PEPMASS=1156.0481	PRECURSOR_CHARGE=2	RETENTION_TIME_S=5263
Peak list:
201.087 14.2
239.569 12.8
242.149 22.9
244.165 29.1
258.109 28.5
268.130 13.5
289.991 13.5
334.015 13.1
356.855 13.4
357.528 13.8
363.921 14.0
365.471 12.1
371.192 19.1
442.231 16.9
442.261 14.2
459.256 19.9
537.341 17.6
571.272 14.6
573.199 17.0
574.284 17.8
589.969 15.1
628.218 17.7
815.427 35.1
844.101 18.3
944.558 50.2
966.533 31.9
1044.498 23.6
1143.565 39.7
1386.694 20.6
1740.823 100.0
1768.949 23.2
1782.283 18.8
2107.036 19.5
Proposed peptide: AEIQEPEELEVNDGALDTNPK [90%]
Calculated mass: 2310.0863 Da; Precursor error: -2.0 ppm; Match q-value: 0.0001; Protein match: glycogenin glucosyltransferase (gyg2, A0A671YCY6)
Peak identities: 201.087 [b(2)] | 242.149 [int. IQ] | 244.165 [y(2)] | 258.109 [int. QE] | 371.192 [int. EIQ] | 442.231 [b(4)] | 459.256 [y(4)] | 571.272 [b(5)] | 574.284 [y(5)] | 815.427 [y(8)] | 1044.498 [y(10)] | 1143.565 [y(11)] | 1740.823 [y(16)]

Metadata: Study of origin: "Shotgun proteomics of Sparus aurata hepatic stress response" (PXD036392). Material from Sparus aurata was analysed. Sample conditions: material: liver; trial: overcrowding; time: 54 days. The enzyme used for digestion was trypsin. Which instrument? Q Exactive.